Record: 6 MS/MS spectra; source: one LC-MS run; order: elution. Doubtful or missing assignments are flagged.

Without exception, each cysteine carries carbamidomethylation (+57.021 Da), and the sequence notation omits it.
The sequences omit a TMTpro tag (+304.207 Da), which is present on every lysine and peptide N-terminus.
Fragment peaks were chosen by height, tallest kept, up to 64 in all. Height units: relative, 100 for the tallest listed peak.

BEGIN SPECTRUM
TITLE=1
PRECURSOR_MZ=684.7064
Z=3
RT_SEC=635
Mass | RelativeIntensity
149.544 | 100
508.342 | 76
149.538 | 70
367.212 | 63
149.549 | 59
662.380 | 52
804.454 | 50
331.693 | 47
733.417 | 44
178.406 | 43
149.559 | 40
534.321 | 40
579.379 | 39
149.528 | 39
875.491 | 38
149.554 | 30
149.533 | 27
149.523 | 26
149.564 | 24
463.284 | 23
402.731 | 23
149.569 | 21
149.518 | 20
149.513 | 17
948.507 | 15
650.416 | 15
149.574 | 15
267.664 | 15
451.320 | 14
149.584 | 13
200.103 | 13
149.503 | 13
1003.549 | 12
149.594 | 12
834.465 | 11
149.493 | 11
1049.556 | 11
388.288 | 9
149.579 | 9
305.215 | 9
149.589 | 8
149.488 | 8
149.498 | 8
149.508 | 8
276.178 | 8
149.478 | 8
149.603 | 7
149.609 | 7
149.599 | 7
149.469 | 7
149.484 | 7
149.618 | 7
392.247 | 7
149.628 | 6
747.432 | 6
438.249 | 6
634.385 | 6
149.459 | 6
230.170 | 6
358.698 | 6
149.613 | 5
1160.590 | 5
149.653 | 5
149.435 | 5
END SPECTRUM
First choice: SAAQAAAQTNSN[-17.0265]AAGK
Confidence in the match: likely
Other possibilities: SAAQAAAQTN[-17.0265]SNAAGK, unlikely
Peak labels (top candidate): {"200.10": "internal AAG", "305.22": "whole tag", "392.25": "b1", "451.32": "y1", "463.28": "b2", "508.34": "y2", "534.32": "b3", "579.38": "y3", "634.39": "a4", "650.42": "y4", "662.38": "b4", "733.42": "b5", "747.43": "y5", "804.45": "b6", "834.47": "y6", "875.49": "b7", "948.51": "y7", "1003.55": "b8", "1049.56": "y8", "1160.59": "y9-NH3"}

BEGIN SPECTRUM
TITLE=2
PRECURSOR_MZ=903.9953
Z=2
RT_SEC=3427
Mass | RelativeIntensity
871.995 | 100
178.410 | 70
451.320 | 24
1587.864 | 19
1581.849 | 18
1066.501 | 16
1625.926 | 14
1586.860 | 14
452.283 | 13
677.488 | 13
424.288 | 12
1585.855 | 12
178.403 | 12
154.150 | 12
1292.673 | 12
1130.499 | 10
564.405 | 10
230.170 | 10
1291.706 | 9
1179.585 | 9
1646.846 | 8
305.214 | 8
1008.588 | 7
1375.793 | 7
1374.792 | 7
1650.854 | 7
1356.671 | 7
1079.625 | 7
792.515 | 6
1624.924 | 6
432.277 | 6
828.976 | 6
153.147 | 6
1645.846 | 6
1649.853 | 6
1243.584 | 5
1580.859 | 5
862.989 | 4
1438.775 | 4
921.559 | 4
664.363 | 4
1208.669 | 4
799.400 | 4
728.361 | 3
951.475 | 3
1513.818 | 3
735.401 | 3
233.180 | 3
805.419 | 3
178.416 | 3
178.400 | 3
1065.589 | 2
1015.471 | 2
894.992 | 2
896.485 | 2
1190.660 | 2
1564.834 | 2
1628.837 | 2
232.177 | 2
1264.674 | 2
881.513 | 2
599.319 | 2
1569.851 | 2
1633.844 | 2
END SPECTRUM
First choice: FM[+15.9949]Q[+0.9840]ASEDLLK
Confidence in the match: confident
Peak labels: {"305.21": "whole tag", "424.29": "a1", "451.32": "y1", "452.28": "b1", "564.41": "y2", "599.32": "b2", "664.36": "b3-CH4SO", "677.49": "y3", "728.36": "b3", "735.40": "b4-CH4SO", "792.52": "y4", "799.40": "b4", "872.00": "precursor-CH4SO++", "894.99": "precursor-H2O++", "921.56": "y5", "951.48": "b6-CH4SO", "1008.59": "y6", "1015.47": "b6", "1066.50": "b7-CH4SO", "1079.63": "y7", "1130.50": "b7", "1179.59": "b8-CH4SO", "1190.66": "y8-H2O", "1208.67": "y8", "1243.58": "b8", "1291.71": "y9-CH4SO", "1292.67": "b9-CH4SO", "1356.67": "b9"}

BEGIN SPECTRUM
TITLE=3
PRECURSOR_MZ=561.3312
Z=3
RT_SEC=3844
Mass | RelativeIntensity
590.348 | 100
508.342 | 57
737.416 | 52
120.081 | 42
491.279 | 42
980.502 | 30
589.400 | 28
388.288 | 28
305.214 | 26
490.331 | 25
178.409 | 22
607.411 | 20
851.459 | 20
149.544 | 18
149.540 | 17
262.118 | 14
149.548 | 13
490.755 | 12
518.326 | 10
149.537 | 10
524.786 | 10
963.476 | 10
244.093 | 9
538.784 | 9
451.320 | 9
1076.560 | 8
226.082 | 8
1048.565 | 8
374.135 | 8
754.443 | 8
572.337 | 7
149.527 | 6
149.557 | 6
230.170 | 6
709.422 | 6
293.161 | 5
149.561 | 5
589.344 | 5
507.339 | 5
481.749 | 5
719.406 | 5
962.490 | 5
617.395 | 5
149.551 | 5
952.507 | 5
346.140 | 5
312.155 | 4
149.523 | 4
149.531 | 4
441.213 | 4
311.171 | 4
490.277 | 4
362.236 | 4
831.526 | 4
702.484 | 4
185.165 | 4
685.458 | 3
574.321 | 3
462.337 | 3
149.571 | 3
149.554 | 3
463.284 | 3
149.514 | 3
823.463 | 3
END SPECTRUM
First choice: unassigned

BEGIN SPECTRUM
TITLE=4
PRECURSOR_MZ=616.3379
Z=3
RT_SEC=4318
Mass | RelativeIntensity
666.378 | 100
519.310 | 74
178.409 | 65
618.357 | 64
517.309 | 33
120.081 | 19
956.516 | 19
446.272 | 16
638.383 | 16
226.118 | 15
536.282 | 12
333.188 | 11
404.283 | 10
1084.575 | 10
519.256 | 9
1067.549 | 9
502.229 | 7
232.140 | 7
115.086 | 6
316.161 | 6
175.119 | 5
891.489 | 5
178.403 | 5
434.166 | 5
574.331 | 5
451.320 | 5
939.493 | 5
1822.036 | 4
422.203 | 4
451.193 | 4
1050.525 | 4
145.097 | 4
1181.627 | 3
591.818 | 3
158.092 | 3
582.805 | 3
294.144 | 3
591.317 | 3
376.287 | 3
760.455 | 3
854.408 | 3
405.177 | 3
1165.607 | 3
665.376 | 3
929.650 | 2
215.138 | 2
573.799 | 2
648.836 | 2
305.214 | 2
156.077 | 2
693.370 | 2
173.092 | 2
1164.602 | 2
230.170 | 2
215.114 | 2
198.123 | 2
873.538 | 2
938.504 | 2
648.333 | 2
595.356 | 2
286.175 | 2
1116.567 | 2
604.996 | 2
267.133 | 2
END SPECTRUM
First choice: VDFPQD[-18.0106]QLTALTGR
Confidence in the match: probable
Peak labels: {"120.08": "imm F", "145.10": "internal TA-CO", "158.09": "y1-NH3", "173.09": "internal TA", "175.12": "y1", "198.12": "internal PQ-CO", "215.11": "y2-NH3", "215.14": "internal LT", "226.12": "internal PQ", "232.14": "y2", "286.18": "internal LTA", "305.21": "whole tag", "316.16": "y3-NH3", "333.19": "y3", "376.29": "a1", "404.28": "b1", "446.27": "y4", "451.19": "internal PQD[-18.0106]Q", "517.31": "y5", "519.31": "b2", "582.81": "y11-NH3++", "591.32": "y11++", "591.82": "y11++ iso1", "618.36": "y6", "638.38": "a3", "666.38": "b3", "891.49": "b5", "938.50": "y9-H2O", "939.49": "y9-NH3", "956.52": "y9", "1067.55": "y10-NH3", "1084.58": "y10", "1116.57": "b7", "1164.60": "y11-NH3", "1165.61": "y11-NH3 iso1", "1181.63": "y11"}

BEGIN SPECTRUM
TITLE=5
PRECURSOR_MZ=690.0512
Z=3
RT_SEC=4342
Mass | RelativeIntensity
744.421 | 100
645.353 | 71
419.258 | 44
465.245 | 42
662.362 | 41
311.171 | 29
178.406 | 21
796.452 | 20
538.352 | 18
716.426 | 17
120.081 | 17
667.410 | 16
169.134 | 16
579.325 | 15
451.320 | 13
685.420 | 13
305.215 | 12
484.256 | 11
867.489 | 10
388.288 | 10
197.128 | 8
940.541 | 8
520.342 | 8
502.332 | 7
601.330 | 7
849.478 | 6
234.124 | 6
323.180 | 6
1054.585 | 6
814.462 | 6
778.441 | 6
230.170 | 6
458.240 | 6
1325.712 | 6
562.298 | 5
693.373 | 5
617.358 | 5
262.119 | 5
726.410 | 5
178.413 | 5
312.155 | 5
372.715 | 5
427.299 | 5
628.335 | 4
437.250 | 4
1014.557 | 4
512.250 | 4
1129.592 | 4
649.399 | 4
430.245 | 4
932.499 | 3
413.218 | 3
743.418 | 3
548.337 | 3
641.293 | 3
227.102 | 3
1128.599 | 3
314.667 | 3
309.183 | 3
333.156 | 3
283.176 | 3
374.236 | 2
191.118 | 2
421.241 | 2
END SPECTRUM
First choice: NPEVPVNFAE[-18.0106]FSK
Confidence in the match: possible
Other possibilities: NPEVPVNFAEFS[-18.0106]K, unlikely
Peak labels (top candidate): {"120.08": "imm F", "169.13": "internal VP-CO", "197.13": "internal VP", "227.10": "internal PE", "234.12": "internal NF-CO", "262.12": "internal NF", "305.22": "whole tag", "311.17": "internal PVN", "333.16": "internal NFA", "419.26": "b1", "451.32": "y1", "458.24": "internal PVNF", "520.34": "y2-H2O", "538.35": "y2", "617.36": "a3", "645.35": "b3", "667.41": "y3-H2O", "685.42": "y3", "716.43": "a4", "726.41": "b4-H2O", "744.42": "b4", "778.44": "y4-H2O", "796.45": "y4", "849.48": "y5-H2O", "867.49": "y5", "940.54": "b6", "1014.56": "y6", "1054.59": "b7", "1128.60": "y7"}

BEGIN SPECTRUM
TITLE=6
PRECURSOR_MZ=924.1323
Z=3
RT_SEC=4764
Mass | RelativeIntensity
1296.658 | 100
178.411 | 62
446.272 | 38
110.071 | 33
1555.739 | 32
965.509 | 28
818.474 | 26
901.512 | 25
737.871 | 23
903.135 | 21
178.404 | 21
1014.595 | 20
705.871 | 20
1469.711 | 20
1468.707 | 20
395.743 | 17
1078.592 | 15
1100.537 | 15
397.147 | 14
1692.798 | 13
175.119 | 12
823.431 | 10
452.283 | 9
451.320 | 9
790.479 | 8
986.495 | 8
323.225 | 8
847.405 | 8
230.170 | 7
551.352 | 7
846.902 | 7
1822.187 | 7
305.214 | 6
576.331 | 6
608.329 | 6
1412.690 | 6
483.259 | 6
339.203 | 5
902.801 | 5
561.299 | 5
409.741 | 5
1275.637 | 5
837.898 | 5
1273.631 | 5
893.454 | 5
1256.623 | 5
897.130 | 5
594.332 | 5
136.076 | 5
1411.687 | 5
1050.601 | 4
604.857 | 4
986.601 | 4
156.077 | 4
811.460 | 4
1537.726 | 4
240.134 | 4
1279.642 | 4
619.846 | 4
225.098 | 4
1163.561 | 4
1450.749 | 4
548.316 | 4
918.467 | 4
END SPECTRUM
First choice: FVD[-18.0106]GLM[+15.9949]IHSGDPVNYYVDTAVR
Confidence in the match: probable
Peak labels: {"110.07": "imm H", "136.08": "imm Y", "175.12": "y1", "225.10": "internal HS", "305.21": "whole tag", "397.15": "internal HSGD", "446.27": "y4", "452.28": "b1", "551.35": "b2", "561.30": "y5", "608.33": "b8++", "737.87": "b11++", "790.48": "a5", "818.47": "b5", "823.43": "y7", "837.90": "y15-H2O++", "846.90": "y15++", "847.41": "y15++ iso1", "901.51": "b6-CH4SO", "902.80": "precursor-CH4SO+++", "965.51": "b6", "986.50": "y8", "1014.60": "b7-CH4SO", "1050.60": "a7", "1078.59": "b7", "1100.54": "y9", "1279.64": "y11-NH3", "1296.66": "y11", "1411.69": "y12", "1412.69": "y12 iso1", "1468.71": "y13", "1469.71": "y13 iso1", "1537.73": "y14-H2O", "1555.74": "y14", "1692.80": "y15"}

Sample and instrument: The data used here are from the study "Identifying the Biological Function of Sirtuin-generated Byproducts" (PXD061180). Sample species: Homo sapiens. Sample conditions: strain: HCT116; material: cell lysate; extract: soluble fraction after 48-58 °C heat gradient; multiplexed treatments: water control, O-acetyl-ADP-ribose, ADP-ribose, nicotinamide, NAD, AMP (1 mM each). The enzyme used for digestion was trypsin. Note that the data were acquired on Orbitrap Fusion Lumos with HCD fragmentation.